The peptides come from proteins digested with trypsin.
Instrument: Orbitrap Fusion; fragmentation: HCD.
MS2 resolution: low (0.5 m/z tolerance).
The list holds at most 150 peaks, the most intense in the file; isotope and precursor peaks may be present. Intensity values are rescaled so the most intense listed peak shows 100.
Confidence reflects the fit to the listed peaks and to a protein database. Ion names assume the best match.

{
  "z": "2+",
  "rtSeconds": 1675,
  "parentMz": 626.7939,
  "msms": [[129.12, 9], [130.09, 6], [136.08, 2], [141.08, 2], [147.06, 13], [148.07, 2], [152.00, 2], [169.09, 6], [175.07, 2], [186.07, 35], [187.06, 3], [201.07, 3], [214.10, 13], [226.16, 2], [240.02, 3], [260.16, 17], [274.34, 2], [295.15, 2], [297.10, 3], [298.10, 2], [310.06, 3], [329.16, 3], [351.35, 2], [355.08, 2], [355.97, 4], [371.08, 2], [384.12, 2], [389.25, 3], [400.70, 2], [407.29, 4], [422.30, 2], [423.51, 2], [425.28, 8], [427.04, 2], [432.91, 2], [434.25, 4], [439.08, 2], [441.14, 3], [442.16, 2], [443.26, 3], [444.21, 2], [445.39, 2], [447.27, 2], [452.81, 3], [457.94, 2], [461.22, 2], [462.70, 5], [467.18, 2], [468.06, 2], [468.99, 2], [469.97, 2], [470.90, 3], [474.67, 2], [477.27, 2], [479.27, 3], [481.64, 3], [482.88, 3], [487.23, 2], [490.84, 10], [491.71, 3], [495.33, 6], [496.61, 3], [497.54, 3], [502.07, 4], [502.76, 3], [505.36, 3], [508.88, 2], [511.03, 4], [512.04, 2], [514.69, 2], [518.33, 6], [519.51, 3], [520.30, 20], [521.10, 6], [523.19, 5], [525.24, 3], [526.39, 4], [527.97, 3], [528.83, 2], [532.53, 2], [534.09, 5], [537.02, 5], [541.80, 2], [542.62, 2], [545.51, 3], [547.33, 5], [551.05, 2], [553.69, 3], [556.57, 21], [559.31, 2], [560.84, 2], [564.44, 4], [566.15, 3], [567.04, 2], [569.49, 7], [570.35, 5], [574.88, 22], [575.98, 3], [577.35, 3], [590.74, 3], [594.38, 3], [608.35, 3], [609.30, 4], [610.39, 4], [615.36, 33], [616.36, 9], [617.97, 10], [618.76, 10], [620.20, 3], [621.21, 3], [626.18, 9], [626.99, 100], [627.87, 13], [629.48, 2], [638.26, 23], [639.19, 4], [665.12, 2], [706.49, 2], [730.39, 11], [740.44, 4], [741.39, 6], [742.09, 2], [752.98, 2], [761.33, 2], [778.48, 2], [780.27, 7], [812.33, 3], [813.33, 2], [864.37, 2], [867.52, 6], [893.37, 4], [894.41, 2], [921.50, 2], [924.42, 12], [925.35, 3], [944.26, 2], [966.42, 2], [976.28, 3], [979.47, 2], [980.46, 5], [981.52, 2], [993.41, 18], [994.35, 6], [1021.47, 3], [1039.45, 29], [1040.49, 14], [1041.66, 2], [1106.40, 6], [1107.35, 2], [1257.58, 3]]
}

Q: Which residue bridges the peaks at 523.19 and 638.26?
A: Here the gap is 115.07, a match for aspartate (D) with its residue mass of 115.03.

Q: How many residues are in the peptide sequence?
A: 11 residues in total.

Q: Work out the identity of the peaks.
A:
147.06,y(1)
260.16,y(2)
389.25,y(3)
518.33,y(4)
615.36,y(5)
730.39,y(6)
867.52,y(7)
434.25,y(7)^2
924.42,y(8)
462.70,y(8)^2
1039.45,y(9)
520.30,y(9)^2
214.10,b(2)
329.16,b(3)
523.19,b(5)
638.26,b(6)
864.37,b(8)
993.41,b(9)
1106.40,b(10)
129.12,y(1)-18
1021.47,y(9)-18
620.20,b(6)-18
621.21,b(6)-17
976.28,b(9)-17
186.07,a(2)
617.97,prec-18^2
519.51,y(4) isotope
616.36,y(5) isotope
639.19,b(6) isotope
925.35,y(8) isotope
994.35,b(9) isotope
1040.49,y(9) isotope
1107.35,b(10) isotope

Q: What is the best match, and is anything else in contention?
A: NVDGHDPEEIK, firm